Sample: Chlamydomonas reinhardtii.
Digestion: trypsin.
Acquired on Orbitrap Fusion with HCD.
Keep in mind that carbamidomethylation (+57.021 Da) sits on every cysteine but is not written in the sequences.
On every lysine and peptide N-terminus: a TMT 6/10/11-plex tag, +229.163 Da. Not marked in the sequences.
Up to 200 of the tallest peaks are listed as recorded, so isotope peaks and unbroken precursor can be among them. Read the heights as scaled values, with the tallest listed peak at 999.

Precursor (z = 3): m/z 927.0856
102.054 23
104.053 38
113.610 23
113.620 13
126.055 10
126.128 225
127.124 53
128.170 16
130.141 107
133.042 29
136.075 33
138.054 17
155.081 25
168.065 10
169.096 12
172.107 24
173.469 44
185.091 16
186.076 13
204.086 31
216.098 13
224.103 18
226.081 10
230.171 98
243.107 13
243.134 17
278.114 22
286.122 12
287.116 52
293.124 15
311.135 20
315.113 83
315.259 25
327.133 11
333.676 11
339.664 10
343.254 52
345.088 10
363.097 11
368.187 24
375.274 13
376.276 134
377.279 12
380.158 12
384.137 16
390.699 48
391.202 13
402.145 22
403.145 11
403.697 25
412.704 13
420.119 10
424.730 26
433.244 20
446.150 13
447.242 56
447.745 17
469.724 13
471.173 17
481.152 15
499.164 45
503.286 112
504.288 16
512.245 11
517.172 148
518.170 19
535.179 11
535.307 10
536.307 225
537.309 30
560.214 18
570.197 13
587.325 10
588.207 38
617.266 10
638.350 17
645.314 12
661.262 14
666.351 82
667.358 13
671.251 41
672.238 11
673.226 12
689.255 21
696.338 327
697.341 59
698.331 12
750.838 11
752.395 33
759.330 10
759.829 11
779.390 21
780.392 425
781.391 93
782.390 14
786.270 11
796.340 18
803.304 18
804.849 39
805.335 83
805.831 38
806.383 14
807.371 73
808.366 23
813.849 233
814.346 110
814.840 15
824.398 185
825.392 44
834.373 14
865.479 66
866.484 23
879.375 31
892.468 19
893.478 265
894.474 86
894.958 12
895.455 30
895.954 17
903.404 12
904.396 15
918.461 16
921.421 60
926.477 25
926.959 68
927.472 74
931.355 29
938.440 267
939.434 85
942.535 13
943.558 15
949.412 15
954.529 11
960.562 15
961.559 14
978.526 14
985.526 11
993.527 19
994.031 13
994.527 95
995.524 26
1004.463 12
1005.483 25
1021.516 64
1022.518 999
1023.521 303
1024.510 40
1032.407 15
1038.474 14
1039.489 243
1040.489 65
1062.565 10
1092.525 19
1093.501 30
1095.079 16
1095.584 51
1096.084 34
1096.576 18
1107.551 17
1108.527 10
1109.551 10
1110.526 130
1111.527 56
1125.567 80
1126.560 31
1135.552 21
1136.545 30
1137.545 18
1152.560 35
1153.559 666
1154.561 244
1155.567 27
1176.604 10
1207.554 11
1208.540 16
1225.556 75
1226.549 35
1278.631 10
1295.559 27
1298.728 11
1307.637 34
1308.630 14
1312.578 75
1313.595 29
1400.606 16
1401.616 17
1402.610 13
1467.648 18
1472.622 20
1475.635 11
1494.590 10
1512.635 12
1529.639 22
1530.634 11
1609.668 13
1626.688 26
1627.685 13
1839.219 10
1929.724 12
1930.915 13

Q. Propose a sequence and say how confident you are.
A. ICYNIEMPGCSDATNQCCK [confident, 99%]

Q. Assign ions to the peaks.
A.
376.276  y1
536.307  y2
696.338  y3
824.398  y4
412.704  y4²⁺
938.440  y5
469.724  y5²⁺
1039.489  y6
1110.526  y7
1225.556  y8
1312.578  y9
1472.622  y10
1529.639  y11
1626.688  y12
813.849  y12²⁺
879.375  y13²⁺
343.254  b1
503.286  b2
666.351  b3
780.392  b4
893.478  b5
1022.518  b6
1153.559  b7
1307.637  b9
806.383  y4-H2O
807.371  y4-NH3
1093.501  y7-NH3
1295.559  y9-NH3
1609.668  y12-NH3
804.849  y12-H2O²⁺
805.335  y12-NH3²⁺
1135.552  b7-H2O
315.259  a1
638.350  a3
752.395  a4
865.479  a5
994.527  a6
1125.567  a7
155.081  internal PG
216.098  internal TN
243.107  internal NQ
243.134  internal IE
278.114  internal YN
286.122  internal MPG
315.113  internal PGC
345.088  internal CSD-H2O
363.097  internal CSD
402.145  internal PGCS
420.119  internal GCSD
446.150  internal MPGC
517.172  internal PGCSD
588.207  internal PGCSDA
102.054  immonium E
104.053  immonium M
133.042  immonium C(cam)
136.075  immonium Y
230.171  tag ion
126.128  tag reporter
127.124  tag reporter
130.141  tag reporter
377.279  y1 13C
403.145  internal PGCS 13C
504.288  b2 13C
518.170  internal PGCSD 13C
537.309  y2 13C
667.358  b3 13C
697.341  y3 13C
781.391  b4 13C
782.390  b4 13C2
805.831  y12-NH3²⁺ 13C
814.346  y12²⁺ 13C
866.484  a5 13C
894.474  b5 13C
995.524  a6 13C
1023.521  b6 13C
1040.489  y6 13C
1111.527  y7 13C
1154.561  b7 13C
1155.567  b7 13C2
1226.549  y8 13C
1308.630  b9 13C
1530.634  y11 13C
1627.685  y12 13C